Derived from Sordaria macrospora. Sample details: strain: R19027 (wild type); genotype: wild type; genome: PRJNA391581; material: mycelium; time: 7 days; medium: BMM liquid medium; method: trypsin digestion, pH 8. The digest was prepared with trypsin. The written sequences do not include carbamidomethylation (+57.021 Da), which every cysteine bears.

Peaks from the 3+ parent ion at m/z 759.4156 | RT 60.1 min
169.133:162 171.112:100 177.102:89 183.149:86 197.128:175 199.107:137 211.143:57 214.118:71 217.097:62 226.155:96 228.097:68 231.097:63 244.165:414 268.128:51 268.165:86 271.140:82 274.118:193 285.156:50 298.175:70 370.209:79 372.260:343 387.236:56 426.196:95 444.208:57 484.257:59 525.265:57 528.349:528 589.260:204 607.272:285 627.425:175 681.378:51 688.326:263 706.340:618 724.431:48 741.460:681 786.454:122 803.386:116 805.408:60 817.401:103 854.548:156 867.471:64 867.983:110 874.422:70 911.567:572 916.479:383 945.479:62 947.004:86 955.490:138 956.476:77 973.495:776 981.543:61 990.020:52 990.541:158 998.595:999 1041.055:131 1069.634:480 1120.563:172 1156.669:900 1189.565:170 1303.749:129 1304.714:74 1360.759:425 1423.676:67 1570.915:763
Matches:
1. VPTSGTYPLGFSASGINVGVKPK, probability 0.98
Modifications: none | Monoisotopic mass: 2275.2212 Da | Bond coverage: 17 of 22 | Species: Sordaria macrospora | Measured neutral mass: 2275.225 Da
Annotation: 169.13 is a2; 171.11 is internal LG; 183.15 is internal PL-CO; 197.13 is b2; 199.11 is internal PT; 211.14 is internal PL; 214.12 is internal NV; 226.16 is y2-H2O; 244.17 is y2; 268.17 is internal PLG; 271.14 is internal NVG; 285.16 is internal GIN; 298.18 is b3; 370.21 is internal NVGV; 372.26 is y3; 444.21 is internal PTSGT; 525.27 is b6-H2O; 528.35 is y5; 607.27 is internal PTSGTY; 627.43 is y6; 688.33 is b7-H2O; 706.34 is b7; 724.43 is y7-NH3; 741.46 is y7; 803.39 is b8; 854.55 is y8; 867.47 is y17²⁺; 911.57 is y9; 916.48 is b9; 955.49 is b10-H2O; 973.50 is b10; 990.02 is y20²⁺; 998.60 is y10; 1069.63 is y11; 1120.56 is b11; 1156.67 is y12; 1303.75 is y13; 1360.76 is y14